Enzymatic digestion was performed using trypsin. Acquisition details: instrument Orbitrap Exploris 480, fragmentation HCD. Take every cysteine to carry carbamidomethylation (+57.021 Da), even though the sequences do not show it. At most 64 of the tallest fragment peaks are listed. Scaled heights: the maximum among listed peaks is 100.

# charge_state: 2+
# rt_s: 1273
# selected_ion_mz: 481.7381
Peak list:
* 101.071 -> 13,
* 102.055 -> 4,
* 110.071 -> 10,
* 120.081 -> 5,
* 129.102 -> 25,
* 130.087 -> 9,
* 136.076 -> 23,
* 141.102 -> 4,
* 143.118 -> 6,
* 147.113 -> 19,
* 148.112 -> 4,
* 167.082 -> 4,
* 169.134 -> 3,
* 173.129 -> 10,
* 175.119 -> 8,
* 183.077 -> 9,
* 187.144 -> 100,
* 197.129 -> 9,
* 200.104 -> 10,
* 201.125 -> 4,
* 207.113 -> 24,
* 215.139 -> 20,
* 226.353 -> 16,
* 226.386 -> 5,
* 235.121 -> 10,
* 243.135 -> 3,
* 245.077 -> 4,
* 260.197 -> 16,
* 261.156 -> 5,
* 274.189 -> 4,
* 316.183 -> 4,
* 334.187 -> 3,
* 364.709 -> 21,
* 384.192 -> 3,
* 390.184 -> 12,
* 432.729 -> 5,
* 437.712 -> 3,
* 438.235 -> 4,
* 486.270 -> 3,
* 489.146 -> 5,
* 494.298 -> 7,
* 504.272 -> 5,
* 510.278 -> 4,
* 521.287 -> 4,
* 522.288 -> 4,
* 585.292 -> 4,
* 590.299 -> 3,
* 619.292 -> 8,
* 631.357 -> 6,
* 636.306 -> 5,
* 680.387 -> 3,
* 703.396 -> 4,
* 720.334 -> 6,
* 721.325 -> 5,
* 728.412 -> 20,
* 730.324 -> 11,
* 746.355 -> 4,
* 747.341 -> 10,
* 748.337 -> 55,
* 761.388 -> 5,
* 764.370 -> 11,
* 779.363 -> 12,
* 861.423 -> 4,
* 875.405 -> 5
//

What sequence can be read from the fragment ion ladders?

A precursor at m/z 481.7381 with charge 2+ means a neutral mass of 961.462 Da.

y series (read from the C-terminus; start 19.018, water plus a proton):
y1 147.113: +128.095 = K
y2 260.197: +113.084 = L/I
y4 504.272: +244.075 = perhaps D + E, or M(+15.99) + P (order unknown)
y5 619.292: +115.020 = D
y6 748.337: +129.045 = E
y7 861.423: +113.086 = L/I
From the final y ion to the whole peptide (MH+): 101.05 = T

These singly charged ions give only part of the sequence: TLED(244.075 Da)LK. L stands for leucine or isoleucine, which have the same mass.

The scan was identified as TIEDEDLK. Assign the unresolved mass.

The gap of 244.075 is ED, calculated 244.070.
The peptide's calculated mass is 961.460 Da.

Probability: 99%
Fragment matches:
147.113 y1 +K
260.197 y2 +L
504.272 y4 +ED
619.292 y5 +D
748.337 y6 +E
861.423 y7 +I
215.139 b2 +TI
129.102 y1-H2O
130.087 y1-NH3
730.324 y6-H2O
197.129 b2-H2O
187.144 a2
316.183 a3
489.146 EDED internal
102.055 imm. E